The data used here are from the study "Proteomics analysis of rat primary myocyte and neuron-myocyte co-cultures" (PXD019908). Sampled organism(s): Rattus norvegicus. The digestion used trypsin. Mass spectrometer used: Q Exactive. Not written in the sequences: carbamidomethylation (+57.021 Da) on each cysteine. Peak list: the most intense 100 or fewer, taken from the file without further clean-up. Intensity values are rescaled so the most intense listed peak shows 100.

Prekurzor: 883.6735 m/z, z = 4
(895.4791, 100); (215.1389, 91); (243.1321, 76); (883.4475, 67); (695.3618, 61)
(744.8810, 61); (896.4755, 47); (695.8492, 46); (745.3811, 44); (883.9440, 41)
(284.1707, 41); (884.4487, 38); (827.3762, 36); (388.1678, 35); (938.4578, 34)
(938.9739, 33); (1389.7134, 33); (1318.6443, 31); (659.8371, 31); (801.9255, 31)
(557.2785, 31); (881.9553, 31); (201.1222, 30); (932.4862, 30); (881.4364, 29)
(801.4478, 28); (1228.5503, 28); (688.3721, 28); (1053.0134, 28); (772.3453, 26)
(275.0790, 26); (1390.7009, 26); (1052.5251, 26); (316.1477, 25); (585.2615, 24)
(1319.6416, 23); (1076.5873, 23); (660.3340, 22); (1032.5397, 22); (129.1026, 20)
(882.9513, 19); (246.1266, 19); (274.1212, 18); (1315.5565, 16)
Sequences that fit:
#1 IESSSSHVSEGQSLDLNCLVAGQTHPQISWHK (90%)
PTMs: only the fixed ones
Share of listed intensity explained: 66%
Cleavages seen: 15 of 31
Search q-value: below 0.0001
Protein's organism: Rattus norvegicus
Precursor neutral mass: 3530.665 Da
Residues the ladder does not order: I1-E2, S3-V8, S9-Q12, C18-L19, G22-T24, P26-I28, S29-W30, H31-K32
Explained peaks: y(1)-H2O (129.1026), internal-SL (201.1222), a(2) (215.1389), b(2) (243.1321), internal-CL-CO (246.1266), internal-CL (274.1212), internal-NC (275.0790), y(2) (284.1707), internal-VSE (316.1477), y(4) (557.2785), y(11)²⁺ (659.8371), y(11)²⁺ isotope (660.3340), y(12)²⁺ (695.3618), y(13)²⁺ (744.8810), y(13)²⁺ isotope (745.3811), b(15)²⁺ (772.3453), b(8) (827.3762), y(15)²⁺ (881.4364), y(7) (895.4791), y(7) isotope (896.4755), y(16)²⁺ (938.4578), y(8) (1032.5397), y(18)²⁺ (1052.5251), b(12) (1228.5503), b(13) (1315.5565), y(11) (1318.6443), y(11) isotope (1319.6416), y(12) (1389.7134)